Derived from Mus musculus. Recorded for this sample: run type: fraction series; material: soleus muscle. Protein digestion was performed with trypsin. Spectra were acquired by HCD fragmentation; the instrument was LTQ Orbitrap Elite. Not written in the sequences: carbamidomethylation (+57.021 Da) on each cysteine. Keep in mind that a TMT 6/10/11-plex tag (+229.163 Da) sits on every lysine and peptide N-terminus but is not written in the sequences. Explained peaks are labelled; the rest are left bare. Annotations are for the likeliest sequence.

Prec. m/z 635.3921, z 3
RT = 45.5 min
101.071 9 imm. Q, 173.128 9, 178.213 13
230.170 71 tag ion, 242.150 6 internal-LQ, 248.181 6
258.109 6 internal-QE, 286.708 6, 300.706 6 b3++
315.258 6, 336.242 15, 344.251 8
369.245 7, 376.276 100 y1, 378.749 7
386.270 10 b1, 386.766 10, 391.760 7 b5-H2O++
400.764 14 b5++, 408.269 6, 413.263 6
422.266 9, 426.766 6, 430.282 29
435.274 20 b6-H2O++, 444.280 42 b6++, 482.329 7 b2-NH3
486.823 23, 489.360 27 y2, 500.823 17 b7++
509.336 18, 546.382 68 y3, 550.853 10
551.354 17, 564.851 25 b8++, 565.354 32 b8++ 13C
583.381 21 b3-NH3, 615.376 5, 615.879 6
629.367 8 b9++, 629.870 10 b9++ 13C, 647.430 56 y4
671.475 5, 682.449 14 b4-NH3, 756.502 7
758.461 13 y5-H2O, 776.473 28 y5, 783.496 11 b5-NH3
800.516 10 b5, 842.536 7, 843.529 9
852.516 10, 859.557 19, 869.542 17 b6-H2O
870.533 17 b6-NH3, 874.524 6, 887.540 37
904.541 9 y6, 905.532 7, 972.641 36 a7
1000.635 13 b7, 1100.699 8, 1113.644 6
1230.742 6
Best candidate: RLTVTSLQETGLK
ID confidence: 0.99
Mods: only the fixed ones
Formula: C78[13C]8H152N20[15N]2O25
Calculated mass: 1903.1508 Da
Cleavages seen: 10 of 12
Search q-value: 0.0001
From protein: Filamin-C (Flnc, Q8VHX6)
Taxon: Mus musculus
Observed mass: 1903.154 Da